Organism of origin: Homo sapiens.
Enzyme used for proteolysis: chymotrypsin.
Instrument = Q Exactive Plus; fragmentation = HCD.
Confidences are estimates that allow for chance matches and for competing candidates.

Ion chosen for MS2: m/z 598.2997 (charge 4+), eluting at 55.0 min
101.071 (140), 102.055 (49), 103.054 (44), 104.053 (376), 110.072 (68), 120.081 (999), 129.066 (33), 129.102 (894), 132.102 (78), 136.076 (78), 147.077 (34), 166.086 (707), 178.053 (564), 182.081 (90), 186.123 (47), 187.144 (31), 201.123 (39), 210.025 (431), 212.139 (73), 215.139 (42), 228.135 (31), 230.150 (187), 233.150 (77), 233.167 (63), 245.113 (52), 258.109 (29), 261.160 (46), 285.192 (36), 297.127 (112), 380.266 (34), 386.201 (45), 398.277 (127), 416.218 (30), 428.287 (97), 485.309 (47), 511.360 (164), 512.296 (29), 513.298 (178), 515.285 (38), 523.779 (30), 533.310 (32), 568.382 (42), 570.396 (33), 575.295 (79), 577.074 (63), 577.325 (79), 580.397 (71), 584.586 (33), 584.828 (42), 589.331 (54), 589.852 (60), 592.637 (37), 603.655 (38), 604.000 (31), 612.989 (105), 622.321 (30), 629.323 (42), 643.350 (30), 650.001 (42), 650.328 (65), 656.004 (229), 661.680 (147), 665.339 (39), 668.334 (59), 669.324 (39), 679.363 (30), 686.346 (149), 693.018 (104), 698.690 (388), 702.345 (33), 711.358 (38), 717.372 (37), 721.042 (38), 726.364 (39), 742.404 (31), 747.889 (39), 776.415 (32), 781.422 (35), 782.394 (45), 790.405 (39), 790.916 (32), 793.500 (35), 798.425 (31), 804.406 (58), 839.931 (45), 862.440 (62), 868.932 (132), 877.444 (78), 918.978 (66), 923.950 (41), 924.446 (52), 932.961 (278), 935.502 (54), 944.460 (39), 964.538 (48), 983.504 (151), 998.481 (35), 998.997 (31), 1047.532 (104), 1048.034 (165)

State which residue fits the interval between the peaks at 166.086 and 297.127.
A residue mass of 131.040, that of methionine (M), matches the observed gap of 131.041.

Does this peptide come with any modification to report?
No, none.

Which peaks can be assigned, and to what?
y1 (166.086), y2 (297.127), b2 (230.150), b4 (416.218), b5 (515.285), b7 (742.404), b9 (944.460), b12++ (679.363), b13++ (747.889), b15++ (862.440), b15+++ (575.295), b16++ (918.978), b16+++ (612.989), b17++ (983.504), b17+++ (656.004), b18++ (1047.532), b18+++ (698.690), b2-H2O (212.139), Q immonium (101.071), E immonium (102.055), M immonium (104.053), H immonium (110.072), F immonium (120.081), b18++ 13C (1048.034)

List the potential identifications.
TKGEVQVSDKERHTQLEQMF
How sure: very high, 99%

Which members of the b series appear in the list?
b2, b4, b5, b7, b9, b12, b13, b15, b16, b17 and b18.

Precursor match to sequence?
0.0 ppm, based on a calculated m/z of 598.2997.

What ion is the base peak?
The peak at m/z 120.081 is F immonium: the immonium ion of phenylalanine.